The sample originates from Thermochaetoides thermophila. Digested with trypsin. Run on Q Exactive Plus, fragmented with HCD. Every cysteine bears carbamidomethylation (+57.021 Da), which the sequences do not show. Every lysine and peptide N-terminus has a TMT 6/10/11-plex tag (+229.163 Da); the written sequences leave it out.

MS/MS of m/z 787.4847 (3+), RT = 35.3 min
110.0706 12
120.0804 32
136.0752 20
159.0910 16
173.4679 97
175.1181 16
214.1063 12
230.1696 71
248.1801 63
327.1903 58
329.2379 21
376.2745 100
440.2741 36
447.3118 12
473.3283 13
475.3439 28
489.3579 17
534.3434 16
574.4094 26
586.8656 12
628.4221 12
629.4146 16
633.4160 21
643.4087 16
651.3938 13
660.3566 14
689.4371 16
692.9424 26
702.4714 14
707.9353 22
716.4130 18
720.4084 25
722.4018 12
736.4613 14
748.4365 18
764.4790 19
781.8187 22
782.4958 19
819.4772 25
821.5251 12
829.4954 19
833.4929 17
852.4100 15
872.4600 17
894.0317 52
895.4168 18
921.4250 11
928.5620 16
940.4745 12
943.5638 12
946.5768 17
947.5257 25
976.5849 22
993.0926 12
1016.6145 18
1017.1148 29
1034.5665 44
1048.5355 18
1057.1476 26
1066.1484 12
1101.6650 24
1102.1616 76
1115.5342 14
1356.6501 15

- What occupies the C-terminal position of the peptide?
  Lysine, written K.

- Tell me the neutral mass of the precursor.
  The neutral mass is 2359.432 Da, from (m/z − 1.00728) × 3.

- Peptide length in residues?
  Residues: 14.

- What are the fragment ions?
  imm. F 120.0804, whole tag 230.1696, b1 329.2379, y1 376.2745, b2-H2O 440.2741, y8++ 586.8656, b7++ 651.3938, b8++ 707.9353, y4 720.4084, b9++ 764.4790, precursor-NH3+++ 781.8187, y5 833.4929, y6-H2O 928.5620, y12-NH3++ 943.5638, y6 946.5768, b13++ 993.0926, y13++ 1016.6145, y13++ iso1 1017.1148

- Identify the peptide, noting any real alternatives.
  VEFEKPLILLSEQK, probability 99%

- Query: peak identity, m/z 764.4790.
  The ion observed at m/z 764.4790 is b9++. It represents the first 9 residues (VEFEKPLIL), charge 2+.

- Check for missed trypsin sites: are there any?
  It has none.